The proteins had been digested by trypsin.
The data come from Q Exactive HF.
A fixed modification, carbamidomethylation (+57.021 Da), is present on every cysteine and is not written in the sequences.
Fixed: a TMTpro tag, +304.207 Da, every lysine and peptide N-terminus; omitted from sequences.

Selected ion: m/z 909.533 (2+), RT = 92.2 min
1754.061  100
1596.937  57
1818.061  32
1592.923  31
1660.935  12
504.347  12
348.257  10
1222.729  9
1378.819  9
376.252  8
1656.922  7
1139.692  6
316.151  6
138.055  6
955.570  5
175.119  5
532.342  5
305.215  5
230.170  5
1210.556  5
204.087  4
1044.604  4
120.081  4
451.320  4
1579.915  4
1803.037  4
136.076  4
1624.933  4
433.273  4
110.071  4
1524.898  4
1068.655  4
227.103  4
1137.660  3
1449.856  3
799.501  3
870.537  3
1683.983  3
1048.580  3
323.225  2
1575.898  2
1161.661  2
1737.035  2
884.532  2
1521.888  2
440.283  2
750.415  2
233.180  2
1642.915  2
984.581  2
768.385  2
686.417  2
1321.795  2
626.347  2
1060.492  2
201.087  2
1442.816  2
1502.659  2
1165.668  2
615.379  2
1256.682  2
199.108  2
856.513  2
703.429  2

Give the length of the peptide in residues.
Its length is 14 residues.

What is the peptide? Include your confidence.
AGVM[Oxidation]ALANLLQIQR (confidence 0.99)

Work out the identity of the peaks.
175.119: y1, 305.215: tag ion, 348.257: a1, 376.252: b1, 433.273: b2, 504.347: a3, 532.342: b3, 615.379: b4-CH4SO, 686.417: b5-CH4SO, 750.415: b5, 799.501: b6-CH4SO, 870.537: b7-CH4SO, 884.532: y7, 955.570: y8, 984.581: b8-CH4SO, 1048.580: b8, 1068.655: y9, 1139.692: y10, 1161.661: b9, 1222.729: y11-CH4SO, 1321.795: y12-CH4SO, 1378.819: y13-CH4SO, 1442.816: y13, 1818.061: precursor

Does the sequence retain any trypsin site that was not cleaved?
Missed cleavages: none.

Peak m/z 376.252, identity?
For m/z 376.252, the assignment is b1: the first residue (A), charge 1+.